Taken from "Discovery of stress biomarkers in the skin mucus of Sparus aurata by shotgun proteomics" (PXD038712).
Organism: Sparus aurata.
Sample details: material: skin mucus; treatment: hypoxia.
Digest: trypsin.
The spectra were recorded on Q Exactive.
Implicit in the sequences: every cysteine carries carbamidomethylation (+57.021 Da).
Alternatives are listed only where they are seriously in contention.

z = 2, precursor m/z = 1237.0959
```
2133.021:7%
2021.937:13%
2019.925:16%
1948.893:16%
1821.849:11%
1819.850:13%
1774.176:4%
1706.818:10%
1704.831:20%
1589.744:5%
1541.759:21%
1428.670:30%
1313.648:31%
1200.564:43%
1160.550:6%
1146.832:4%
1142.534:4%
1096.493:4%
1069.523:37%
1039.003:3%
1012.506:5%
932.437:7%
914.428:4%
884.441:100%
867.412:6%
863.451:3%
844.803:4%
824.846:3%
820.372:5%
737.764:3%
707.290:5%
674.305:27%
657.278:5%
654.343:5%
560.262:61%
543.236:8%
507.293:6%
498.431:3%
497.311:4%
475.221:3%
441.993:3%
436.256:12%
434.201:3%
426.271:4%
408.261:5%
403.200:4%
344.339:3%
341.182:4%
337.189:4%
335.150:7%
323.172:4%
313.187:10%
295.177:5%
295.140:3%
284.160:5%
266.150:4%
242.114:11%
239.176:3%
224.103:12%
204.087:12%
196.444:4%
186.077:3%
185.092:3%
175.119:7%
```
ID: GPSVLAEDYLDIMGQPINPQCR
Conf.: 0.99
Not ruled out: none in contention
Modified residues: only the fixed ones; Elemental formula: C106H169N29O35S2; Monoisotopic mass: 2472.1777 Da; Precursor error: -0.2 ppm; Bond coverage: 17 of 21; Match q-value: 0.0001; Source protein: Vacuolar proton pump subunit B (atp6v1ba, A0A671UUQ6); Taxon: Sparus aurata; Residues whose order the peaks leave open: G1-S3, P16-I17, P19-Q20
What each peak is:
175.119  y1
185.092  PS internal
224.103  b3-H2O
242.114  b3
266.150  PSV-H2O internal
284.160  PSV internal
313.187  a4
323.172  b4-H2O
335.150  y2
341.182  b4
436.256  b5-H2O
507.293  b6-H2O
543.236  y4-NH3
560.262  y4
654.343  b7
657.278  y5-NH3
674.305  y5
867.412  y7-NH3
884.441  y7
914.428  b9-H2O
932.437  b9
1012.506  y8
1069.523  y9
1142.534  b11-H2O
1160.550  b11
1200.564  y10
1313.648  y11
1428.670  y12
1541.759  y13
1589.744  b15
1704.831  y14
1819.850  y15
1948.893  y16
2019.925  y17
2133.021  y18